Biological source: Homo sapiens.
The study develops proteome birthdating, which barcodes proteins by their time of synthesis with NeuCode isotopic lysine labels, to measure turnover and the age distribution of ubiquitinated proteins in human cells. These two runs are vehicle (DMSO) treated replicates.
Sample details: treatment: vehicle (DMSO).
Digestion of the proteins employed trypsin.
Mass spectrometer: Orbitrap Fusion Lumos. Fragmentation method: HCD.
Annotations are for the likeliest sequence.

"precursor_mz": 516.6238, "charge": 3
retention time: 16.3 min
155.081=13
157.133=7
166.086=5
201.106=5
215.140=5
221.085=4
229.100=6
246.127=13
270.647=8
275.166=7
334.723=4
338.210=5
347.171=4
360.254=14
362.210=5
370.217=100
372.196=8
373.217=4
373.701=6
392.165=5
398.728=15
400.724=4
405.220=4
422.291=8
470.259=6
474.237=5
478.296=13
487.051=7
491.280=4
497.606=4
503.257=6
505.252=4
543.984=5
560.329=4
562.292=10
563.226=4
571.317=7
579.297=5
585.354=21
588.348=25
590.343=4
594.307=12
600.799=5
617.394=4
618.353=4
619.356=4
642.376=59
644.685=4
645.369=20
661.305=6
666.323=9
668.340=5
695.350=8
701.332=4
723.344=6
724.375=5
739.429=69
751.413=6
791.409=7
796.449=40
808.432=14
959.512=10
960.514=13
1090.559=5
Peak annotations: none
Peptide call: unknown
Measured neutral mass: 1546.850 Da